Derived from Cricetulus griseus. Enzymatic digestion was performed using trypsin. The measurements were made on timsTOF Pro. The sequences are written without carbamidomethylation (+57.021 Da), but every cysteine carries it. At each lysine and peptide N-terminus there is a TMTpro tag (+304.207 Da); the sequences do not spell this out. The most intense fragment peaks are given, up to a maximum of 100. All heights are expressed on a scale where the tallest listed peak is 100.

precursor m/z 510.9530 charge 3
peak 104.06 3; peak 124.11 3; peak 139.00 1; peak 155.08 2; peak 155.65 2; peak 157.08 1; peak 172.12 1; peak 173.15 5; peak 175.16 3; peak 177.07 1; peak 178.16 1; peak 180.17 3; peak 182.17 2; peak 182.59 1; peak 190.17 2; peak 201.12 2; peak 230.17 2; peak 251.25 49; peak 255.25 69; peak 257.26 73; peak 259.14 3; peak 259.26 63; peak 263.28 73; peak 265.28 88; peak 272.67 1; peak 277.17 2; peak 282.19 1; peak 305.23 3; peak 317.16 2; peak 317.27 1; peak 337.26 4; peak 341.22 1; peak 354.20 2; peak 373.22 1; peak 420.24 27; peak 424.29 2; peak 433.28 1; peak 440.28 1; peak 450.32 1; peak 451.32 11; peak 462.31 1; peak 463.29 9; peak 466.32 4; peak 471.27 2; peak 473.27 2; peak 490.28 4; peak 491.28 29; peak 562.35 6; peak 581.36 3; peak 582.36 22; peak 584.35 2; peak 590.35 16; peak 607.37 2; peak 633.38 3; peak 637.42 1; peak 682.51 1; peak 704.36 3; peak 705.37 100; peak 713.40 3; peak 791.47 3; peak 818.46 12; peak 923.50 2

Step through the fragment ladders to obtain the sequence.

The neutral mass of the precursor (m/z 510.9530, 3+) is 1529.837 Da.

The y ladder begins at 19.018 (water plus a proton) and is read from the C-terminus:
y1 451.32: +432.30 = K(+304.21)
y2 582.36: +131.04 = M
y3 713.40: +131.04 = M
Step from the final y ion to the whole peptide (MH+): 817.44 = an open gap

Beginning at a proton (1.007), read the b ions from the N-terminus:
b1 420.24: +419.23 = D with the terminal +304.21
b2 491.28: +71.04 = A
b3 590.35: +99.07 = V
b4 705.37: +115.02 = D
b5 818.46: +113.09 = L/I
Difference between MH+ less water and the last b ion: 694.37 = an open gap

Answer: the peptide is DAVDLMMK, with calculated mass 1529.844 Da. The masses do not tell L from I, so that choice is not read from the ladders.

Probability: 99%
Fragment assignments: 420.24 -> b(1) | 451.32 -> y(1) | 463.29 -> a(2) | 471.27 -> y(5)++ | 473.27 -> b(2)-H2O | 491.28 -> b(2) | 562.35 -> a(3) | 582.36 -> y(2) | 590.35 -> b(3) | 705.37 -> b(4) | 713.40 -> y(3) | 818.46 -> b(5) | 923.50 -> y(5)-H2O